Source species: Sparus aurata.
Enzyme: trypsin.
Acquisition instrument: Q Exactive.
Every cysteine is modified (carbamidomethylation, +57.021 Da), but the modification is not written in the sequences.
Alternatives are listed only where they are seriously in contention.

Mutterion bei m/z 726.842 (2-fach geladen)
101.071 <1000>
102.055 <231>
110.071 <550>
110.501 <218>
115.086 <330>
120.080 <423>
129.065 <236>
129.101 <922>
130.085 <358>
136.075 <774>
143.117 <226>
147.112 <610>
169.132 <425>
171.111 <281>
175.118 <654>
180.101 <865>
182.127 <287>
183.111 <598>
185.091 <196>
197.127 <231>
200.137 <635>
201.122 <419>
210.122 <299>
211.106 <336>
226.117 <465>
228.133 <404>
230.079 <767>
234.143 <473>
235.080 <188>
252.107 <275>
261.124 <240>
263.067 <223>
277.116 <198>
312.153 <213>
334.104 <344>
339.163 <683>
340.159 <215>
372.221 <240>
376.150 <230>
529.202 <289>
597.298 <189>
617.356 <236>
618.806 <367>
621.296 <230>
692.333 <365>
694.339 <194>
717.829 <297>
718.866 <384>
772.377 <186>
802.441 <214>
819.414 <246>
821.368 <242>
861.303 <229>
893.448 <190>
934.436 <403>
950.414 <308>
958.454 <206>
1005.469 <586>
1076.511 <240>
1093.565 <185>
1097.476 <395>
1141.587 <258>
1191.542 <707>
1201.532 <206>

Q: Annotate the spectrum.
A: 147.11 y_1, 234.14 y_2, 621.30 y_5, 692.33 y_6, 821.37 y_7, 950.41 y_8, 1097.48 y_9, 228.13 b_2, 129.10 y_1-H2O, 130.09 y_1-NH3, 210.12 b_2-H2O, 211.11 b_2-NH3, 339.16 b_3-NH3, 1201.53 b_10-H2O, 101.07 a_1, 200.14 a_2, 717.83 precursor-H2O²⁺, 102.06 imm(E), 120.08 imm(F)

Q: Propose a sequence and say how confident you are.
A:
1. QVQFEEACNLSK	0.99

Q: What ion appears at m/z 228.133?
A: m/z 228.133 is assigned as b_2, that is, the first 2 residues (QV), charge 1+.

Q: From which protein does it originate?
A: Ras-related protein Rab-19 (LOC115595863, A0A671Z1N0), residues 137 to 148.